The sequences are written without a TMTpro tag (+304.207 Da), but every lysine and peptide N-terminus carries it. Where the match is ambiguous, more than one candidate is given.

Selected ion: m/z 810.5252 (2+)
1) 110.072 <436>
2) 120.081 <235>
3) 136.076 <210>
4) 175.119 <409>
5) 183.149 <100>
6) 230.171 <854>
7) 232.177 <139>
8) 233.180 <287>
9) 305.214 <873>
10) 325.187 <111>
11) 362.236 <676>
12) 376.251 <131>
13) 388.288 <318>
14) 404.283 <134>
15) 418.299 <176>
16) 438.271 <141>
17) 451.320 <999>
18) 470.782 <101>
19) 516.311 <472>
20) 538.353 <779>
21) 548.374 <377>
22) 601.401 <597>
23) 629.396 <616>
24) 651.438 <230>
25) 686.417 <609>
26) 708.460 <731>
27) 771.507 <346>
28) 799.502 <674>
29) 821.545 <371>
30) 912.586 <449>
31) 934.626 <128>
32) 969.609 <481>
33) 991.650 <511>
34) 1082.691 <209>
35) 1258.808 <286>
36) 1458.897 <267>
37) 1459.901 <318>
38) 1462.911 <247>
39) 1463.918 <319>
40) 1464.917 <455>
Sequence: GPGIGLLGISK
Chance of being right: 99%
Monoisotopic mass: 1619.0267 Da; Share of listed intensity explained: 65%; Cleavages seen: 9 of 10; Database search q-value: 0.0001; Neutral mass: 1619.036 Da; Order taken from the database: P2-G3
Explained peaks:
tag ion: 305.214
int. PGIG: 325.187
b1: 362.236
int. PGIGL: 438.271
y1: 451.320
b3: 516.311
y2: 538.353
a4: 601.401
b4: 629.396
y3: 651.438
b5: 686.417
y4: 708.460
a6: 771.507
b6: 799.502
y5: 821.545
b7: 912.586
y6: 934.626
b8: 969.609
y7: 991.650
b9: 1082.691
y10: 1258.808

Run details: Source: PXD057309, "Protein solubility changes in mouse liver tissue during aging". The sample derives from Mus musculus. The sample: run type: fraction series; material: liver; fraction: 15. Protein digestion was performed with trypsin. Mass spectrometer: Orbitrap Exploris 480. Fragmentation method: HCD.